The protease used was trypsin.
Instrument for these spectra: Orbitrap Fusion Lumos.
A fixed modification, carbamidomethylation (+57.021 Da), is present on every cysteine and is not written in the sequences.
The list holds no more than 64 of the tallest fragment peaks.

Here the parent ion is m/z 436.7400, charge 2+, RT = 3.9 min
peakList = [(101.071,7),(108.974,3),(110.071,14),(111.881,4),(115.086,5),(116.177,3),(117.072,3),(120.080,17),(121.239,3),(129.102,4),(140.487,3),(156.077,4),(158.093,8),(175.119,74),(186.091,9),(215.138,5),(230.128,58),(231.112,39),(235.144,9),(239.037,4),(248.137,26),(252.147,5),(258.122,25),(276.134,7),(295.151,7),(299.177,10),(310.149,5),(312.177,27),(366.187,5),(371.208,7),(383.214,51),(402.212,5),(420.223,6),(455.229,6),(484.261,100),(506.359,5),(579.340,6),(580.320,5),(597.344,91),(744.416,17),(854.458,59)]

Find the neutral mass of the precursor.
871.465 Da, the result of (m/z minus 1.00728) times 2.

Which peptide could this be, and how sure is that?
#1 QFLTAHR (0.99)

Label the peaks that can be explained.
484.261 -> y4+ | 597.344 -> y5+ | 175.119 -> y1+ | 383.214 -> y3+ | 312.177 -> y2+ | 248.137 -> a2+ | 258.122 -> b2-H2O+ | 744.416 -> y6+ | 120.080 -> imm F | 110.071 -> imm H | 299.177 -> y5++ | 158.093 -> y1-NH3+ | 276.134 -> b2+ | 295.151 -> y2-NH3+ | 101.071 -> a1+ | 371.208 -> b3-H2O+ | 579.340 -> y5-H2O+ | 310.149 -> int(TAH) | 215.138 -> int(LT) | 580.320 -> y5-NH3+ | 366.187 -> y3-NH3+

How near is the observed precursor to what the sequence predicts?
The calculated m/z comes out at 436.7405, for an error of -1.1 ppm.

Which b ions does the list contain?
b2.

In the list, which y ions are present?
y1, y2, y3, y4, y5 and y6.

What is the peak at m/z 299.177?
At m/z 299.177 the ion is y5++, which denotes the last 5 residues (LTAHR), charge 2+.